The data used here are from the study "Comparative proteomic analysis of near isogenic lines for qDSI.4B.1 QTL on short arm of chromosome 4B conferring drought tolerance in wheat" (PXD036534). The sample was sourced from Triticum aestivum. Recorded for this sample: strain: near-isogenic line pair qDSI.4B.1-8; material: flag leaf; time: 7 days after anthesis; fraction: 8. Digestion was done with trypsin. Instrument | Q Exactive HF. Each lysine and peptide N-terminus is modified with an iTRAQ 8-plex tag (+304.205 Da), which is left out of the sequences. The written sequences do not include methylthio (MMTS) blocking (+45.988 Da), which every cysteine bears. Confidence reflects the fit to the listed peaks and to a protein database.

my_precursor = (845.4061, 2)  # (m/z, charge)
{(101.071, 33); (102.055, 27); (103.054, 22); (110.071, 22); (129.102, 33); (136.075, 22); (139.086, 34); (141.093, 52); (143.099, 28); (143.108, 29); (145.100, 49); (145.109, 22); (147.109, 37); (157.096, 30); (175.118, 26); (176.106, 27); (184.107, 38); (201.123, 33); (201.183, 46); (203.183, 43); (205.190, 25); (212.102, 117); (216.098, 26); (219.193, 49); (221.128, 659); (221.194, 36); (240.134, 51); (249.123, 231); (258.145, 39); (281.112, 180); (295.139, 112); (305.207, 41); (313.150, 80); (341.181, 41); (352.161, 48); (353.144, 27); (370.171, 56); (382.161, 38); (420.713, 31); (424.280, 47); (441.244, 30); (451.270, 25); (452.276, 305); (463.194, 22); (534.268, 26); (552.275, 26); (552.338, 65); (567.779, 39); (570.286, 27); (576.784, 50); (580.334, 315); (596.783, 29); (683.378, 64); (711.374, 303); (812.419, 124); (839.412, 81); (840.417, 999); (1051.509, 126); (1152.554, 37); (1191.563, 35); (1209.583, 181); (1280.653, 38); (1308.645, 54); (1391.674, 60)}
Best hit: FQMEPNTGVTFD
ID confidence: very high, 99%
Modifications: only the fixed ones | Formula: C68[13C]7H112N17[15N]O24S | Calculated monoisotopic mass: 1688.8023 Da | Precursor mass error: -2.7 ppm | Neutral mass: 1688.798 Da | Termini: one end was not made by the enzyme | Order not shown by the fragments: P5-N6, F11-D12
Annotated peaks: 281.11 = y2 | 382.16 = y3 | 452.28 = b1 | 580.33 = b2 | 711.37 = b3 | 840.42 = b4 | 1051.51 = b6 | 1152.55 = b7 | 1209.58 = b8 | 1308.65 = b9 | 1191.56 = b8-H2O | 1391.67 = b10-H2O | 424.28 = a1 | 552.34 = a2 | 683.38 = a3 | 812.42 = a4 | 1280.65 = a9 | 129.10 = internal GV-CO | 157.10 = internal GV | 184.11 = internal PN-CO | 201.12 = internal VT | 212.10 = internal PN | 216.10 = internal NT | 221.13 = internal TF-CO | 240.13 = internal TGV-H2O | 249.12 = internal TF | 258.15 = internal TGV | 295.14 = internal PNT-H2O | 313.15 = internal PNT | 370.17 = internal PNTG | 570.29 = internal PNTGVT | 101.07 = imm Q | 102.06 = imm E